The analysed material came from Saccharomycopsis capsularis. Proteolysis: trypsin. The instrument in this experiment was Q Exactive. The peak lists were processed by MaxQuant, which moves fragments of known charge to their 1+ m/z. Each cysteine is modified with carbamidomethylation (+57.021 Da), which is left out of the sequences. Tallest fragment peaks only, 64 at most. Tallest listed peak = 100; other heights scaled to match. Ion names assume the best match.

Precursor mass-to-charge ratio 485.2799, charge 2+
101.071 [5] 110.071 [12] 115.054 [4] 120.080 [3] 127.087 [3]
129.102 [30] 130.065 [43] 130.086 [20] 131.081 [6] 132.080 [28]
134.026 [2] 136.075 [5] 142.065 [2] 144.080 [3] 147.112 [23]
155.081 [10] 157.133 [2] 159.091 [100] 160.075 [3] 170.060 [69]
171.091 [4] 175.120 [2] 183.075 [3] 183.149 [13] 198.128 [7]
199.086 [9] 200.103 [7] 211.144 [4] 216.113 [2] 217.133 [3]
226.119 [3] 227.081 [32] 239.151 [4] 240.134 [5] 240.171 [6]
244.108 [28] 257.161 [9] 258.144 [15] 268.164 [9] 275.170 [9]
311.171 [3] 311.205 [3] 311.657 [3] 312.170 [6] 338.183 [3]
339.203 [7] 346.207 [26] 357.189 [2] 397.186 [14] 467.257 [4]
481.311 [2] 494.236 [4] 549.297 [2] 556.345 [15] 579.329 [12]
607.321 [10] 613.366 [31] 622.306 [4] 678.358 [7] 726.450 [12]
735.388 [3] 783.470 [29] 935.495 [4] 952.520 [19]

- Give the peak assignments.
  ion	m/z
y1 +K	147.112
y2 +Q	275.170
y3 +A	346.207
y5 +PI	556.345
y6 +G	613.366
y7 +L	726.450
y8 +G	783.470
b2 +WG	244.108
b3 +L	357.189
y1-H2O	129.102
y1-NH3	130.086
y2-H2O	257.161
y2-NH3	258.144
a2	216.113
internal GP-CO	127.087
internal GP	155.081
internal PI-CO	183.149
internal AQ	200.103
internal PI	211.144
internal LGP	268.164
internal GPIA	339.203
imm Q	101.071
imm W	159.091

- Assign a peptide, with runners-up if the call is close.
  1) WGLGPIAQK [confident]

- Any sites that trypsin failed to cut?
  None.

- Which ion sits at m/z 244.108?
  The peak at m/z 244.108 belongs to b2, i.e. the first 2 residues (WG), charge 1+.